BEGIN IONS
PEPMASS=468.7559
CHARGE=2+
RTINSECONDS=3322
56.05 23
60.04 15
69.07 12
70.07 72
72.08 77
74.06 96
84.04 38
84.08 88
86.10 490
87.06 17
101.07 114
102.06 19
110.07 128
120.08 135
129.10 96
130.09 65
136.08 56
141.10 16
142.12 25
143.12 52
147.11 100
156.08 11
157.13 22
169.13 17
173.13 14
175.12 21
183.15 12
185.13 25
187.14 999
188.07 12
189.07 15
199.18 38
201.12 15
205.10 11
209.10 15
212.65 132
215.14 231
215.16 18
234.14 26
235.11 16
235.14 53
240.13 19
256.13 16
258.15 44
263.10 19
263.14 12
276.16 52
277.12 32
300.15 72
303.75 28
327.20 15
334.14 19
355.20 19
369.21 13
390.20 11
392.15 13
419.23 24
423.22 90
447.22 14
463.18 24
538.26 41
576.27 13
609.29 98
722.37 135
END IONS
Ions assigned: {"147.11": "y1", "276.16": "y2", "423.22": "y3", "609.29": "y5", "722.37": "y6", "215.14": "b2", "129.10": "y1-H2O", "130.09": "y1-NH3", "258.15": "y2-H2O", "74.06": "a1", "187.14": "a2", "157.13": "int. LA-CO", "185.13": "int. LA", "235.11": "int. DF-CO", "263.10": "int. DF", "277.12": "int. FE", "300.15": "int. LAD", "334.14": "int. ADF", "392.15": "int. DFE", "447.22": "int. LADF", "463.18": "int. ADFE", "84.04": "immonium E-H2O", "84.08": "immonium K-NH3", "86.10": "immonium L/I", "102.06": "immonium E", "120.08": "immonium F"}
Best candidate: TLLADFEK
How sure: 0.99
PTMs: none; Precursor mass error: +0.9 ppm; Explained intensity: 71%; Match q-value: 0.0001; Protein's organism: Fructobacillus tropaeoli; Residues the ladder does not order: T1-L2, A4-D5

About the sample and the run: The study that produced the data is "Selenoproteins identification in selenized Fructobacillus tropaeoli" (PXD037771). Organism: Fructobacillus tropaeoli. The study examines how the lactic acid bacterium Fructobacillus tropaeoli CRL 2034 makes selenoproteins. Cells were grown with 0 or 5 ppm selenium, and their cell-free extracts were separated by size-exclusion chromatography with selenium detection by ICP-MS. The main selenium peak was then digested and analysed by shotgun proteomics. Sample details: strain: CRL 2034; material: cell-free extract; medium: MRSf; time: 24 h growth; extract: size-exclusion chromatography selenium peak fraction, trypsin digest. The protein sample was treated with trypsin for digestion. MS instrument: Q Exactive HF | fragmentation: HCD.